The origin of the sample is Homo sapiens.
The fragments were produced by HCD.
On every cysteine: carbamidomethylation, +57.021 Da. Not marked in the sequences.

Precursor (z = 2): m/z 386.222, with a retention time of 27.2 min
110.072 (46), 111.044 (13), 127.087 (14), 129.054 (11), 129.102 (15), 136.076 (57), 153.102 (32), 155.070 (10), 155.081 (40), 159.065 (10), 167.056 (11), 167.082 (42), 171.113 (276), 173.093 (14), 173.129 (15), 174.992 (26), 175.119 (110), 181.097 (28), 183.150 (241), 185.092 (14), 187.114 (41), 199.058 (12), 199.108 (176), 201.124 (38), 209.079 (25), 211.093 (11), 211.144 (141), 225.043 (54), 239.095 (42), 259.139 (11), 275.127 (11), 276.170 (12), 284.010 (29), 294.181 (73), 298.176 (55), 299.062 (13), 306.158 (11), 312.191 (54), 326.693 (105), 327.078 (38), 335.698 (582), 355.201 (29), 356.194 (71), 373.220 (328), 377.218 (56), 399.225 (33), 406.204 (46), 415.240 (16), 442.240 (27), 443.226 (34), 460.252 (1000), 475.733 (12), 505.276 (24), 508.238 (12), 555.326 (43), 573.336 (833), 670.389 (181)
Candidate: TPLSPTR (secure, 99%)
Precursor neutral mass: 770.429 Da
Matched peaks:
110.072 (46) (?), 111.044 (13) (?), 127.087 (14) (?), 129.054 (11) (?), 129.102 (15) (?), 136.076 (57) (?), 153.102 (32) (?), 155.070 (10) (?), 155.081 (40) (?), 159.065 (10) (?), 167.056 (11) (?), 167.082 (42) (internal SP-H2O), 171.113 (276) (a(2)), 173.093 (14) (?), 173.129 (15) (internal LS-CO), 174.992 (26) (?), 175.119 (110) (y(1)), 181.097 (28) (b(2)-H2O), 183.150 (241) (internal PL-CO), 185.092 (14) (internal SP), 187.114 (41) (?), 199.058 (12) (?), 199.108 (176) (b(2)), 201.124 (38) (internal LS), 209.079 (25) (?), 211.093 (11) (?), 211.144 (141) (internal PL), 225.043 (54) (?), 239.095 (42) (?), 259.139 (11) (y(2)-NH3), 275.127 (11) (?), 276.170 (12) (y(2)), 284.010 (29) (?), 294.181 (73) (b(3)-H2O), 298.176 (55) (internal PLS), 299.062 (13) (?), 306.158 (11) (?), 312.191 (54) (b(3)), 326.693 (105) (y(6)-H2O^2+), 327.078 (38) (?), 335.698 (582) (y(6)^2+), 355.201 (29) (?), 356.194 (71) (y(3)-NH3), 373.220 (328) (y(3)), 377.218 (56) (parent-H2O^2+), 399.225 (33) (b(4)), 406.204 (46) (?), 415.240 (16) (?), 442.240 (27) (y(4)-H2O), 443.226 (34) (y(4)-NH3), 460.252 (1000) (y(4)), 475.733 (12) (?), 505.276 (24) (?), 508.238 (12) (?), 555.326 (43) (y(5)-H2O), 573.336 (833) (y(5)), 670.389 (181) (y(6))